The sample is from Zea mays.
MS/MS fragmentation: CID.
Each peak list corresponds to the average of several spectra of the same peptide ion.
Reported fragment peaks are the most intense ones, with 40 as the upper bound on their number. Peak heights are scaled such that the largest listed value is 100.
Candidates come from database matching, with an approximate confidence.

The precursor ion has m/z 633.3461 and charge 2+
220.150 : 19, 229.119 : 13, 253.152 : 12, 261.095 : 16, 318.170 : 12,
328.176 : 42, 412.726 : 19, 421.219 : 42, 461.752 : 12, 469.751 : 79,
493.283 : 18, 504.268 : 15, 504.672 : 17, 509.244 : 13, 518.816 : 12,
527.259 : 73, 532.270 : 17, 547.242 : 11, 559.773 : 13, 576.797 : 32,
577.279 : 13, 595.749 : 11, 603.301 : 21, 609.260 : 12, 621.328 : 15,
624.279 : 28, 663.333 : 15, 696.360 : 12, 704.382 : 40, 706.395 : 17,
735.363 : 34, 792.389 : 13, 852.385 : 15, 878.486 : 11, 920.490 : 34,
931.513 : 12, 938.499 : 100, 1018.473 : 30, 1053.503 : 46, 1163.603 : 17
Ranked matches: {"IVDPHTVSVNGK": "99%"}
Theoretical neutral mass: 1264.6776 Da | Cleavages seen: 8 of 11 | Order taken from the database: S8-V9, N10-K12
Matched peaks: 318.17: y(3), 328.18: b(3), 421.22: y(8)^2, 469.75: y(9)^2, 504.27: y(5), 527.26: y(10)^2, 576.80: y(11)^2, 621.33: internal-PHTVSV, 663.33: b(6), 704.38: y(7), 920.49: y(9)-18, 938.50: y(9), 1053.50: y(10)